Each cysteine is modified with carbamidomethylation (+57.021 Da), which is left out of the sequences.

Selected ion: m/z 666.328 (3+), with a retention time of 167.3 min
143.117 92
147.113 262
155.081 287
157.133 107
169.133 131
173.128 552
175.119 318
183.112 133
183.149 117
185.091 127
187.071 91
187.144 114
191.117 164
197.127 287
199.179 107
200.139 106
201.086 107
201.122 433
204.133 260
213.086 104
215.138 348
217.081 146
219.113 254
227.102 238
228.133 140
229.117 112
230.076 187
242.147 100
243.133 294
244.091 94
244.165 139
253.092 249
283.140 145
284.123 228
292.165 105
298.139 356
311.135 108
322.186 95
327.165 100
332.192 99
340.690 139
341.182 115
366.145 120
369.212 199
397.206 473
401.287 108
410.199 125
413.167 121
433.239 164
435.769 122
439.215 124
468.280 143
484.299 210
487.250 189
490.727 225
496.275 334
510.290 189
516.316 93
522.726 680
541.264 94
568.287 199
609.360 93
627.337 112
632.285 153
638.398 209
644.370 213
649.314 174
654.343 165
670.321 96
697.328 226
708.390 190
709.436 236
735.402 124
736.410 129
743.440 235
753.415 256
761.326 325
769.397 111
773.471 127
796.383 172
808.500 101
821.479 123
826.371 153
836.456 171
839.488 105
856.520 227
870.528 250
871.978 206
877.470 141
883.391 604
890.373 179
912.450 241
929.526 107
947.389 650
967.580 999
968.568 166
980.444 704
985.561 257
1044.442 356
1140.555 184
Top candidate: VPEAVISGLSPGEEYM[Oxidation]FR - confident
Modified residues: oxidation on M16 | Calculated mass: 1995.9612 Da | Share of listed intensity explained: 37% | Backbone bonds with an ion: 12 of 17 | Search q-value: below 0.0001 | Source protein: Titin isoform X1 (ttn.1, A0AC58GHJ4) | Location: 16428-16445 | Taxon: Danio rerio
Fragment matches: {"a2": 169.13, "y1": 175.12, "b2": 197.13, "internal-PGE": 284.12, "internal-PEA": 298.14, "y2": 322.19, "a4": 369.21, "b4": 397.21, "internal-PGEE": 413.17, "a5": 468.28, "y8-CH4SO^2": 490.73, "b5": 496.28, "internal-PEAVI": 510.29, "y8^2": 522.73, "y4-CH4SO": 568.29, "b6": 609.36, "y4": 632.29, "y5-CH4SO": 697.33, "b8-H2O": 735.40, "b8": 753.42, "y5": 761.33, "y6-CH4SO": 826.37, "y7-CH4SO": 883.39, "y6": 890.37, "y7": 947.39, "y8-CH4SO": 980.44, "y8": 1044.44}
Likely interfering peptide: AFM[Oxidation]PPGLTEIIK/2 at m/z 666.87, with y1 147.11, b2 219.11, b3 366.15, y7 773.47, y8 870.53, y9 967.58

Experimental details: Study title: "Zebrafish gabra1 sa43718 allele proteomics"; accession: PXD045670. Taxon: Danio rerio. Proteomics of whole brain homogenates from zebrafish larvae carrying the gabra1 sa43718 nonsense allele compared with wildtype siblings. Pools of nine brains per genotype with two biological replicates were analysed to find proteins with abnormal expression after loss of gabra1 function. Sample conditions: material: whole brain homogenate. Protein cleavage by trypsin. The spectra were recorded on Q Exactive.